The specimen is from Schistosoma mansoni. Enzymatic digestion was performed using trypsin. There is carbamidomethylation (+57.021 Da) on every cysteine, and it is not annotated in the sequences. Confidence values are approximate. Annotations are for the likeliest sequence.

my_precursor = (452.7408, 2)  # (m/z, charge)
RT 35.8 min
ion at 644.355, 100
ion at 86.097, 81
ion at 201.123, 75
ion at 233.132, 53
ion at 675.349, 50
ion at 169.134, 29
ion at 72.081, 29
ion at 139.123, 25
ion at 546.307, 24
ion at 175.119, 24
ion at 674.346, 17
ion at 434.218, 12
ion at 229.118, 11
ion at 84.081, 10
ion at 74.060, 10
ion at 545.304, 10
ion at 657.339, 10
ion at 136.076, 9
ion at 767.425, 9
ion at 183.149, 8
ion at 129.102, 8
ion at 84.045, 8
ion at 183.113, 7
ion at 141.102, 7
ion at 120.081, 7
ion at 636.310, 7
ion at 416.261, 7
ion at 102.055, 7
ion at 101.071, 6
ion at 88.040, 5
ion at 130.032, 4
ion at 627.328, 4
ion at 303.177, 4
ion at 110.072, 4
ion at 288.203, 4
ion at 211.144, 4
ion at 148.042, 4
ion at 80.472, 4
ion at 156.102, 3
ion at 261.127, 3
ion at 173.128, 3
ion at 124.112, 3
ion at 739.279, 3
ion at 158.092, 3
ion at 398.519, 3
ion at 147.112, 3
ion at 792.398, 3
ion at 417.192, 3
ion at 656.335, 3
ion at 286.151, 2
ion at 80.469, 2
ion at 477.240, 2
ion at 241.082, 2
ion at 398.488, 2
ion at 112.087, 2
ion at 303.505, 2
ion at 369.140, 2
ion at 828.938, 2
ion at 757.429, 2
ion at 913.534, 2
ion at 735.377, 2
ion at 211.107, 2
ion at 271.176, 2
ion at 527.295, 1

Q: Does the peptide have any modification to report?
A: Yes, it has oxidation on M1.

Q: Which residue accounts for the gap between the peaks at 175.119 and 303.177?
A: The step is 128.058; glutamine (Q) has residue mass 128.059 and matches it.

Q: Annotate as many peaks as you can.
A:
175.119 y1
303.177 y2
434.218 y3
644.355 y5
261.127 b2
158.092 y1-NH3
286.151 y2-NH3
417.192 y3-NH3
627.328 y5-NH3
233.132 a2
84.045 imm. Q-NH3
86.097 imm. L/I
101.071 imm. Q
112.087 imm. R-NH3

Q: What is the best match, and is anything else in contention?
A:
#1 M[Oxidation]LPIMQR | 99%

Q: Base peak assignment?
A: It is y5 at m/z 644.355: the last 5 residues (PIMQR), charge 1+.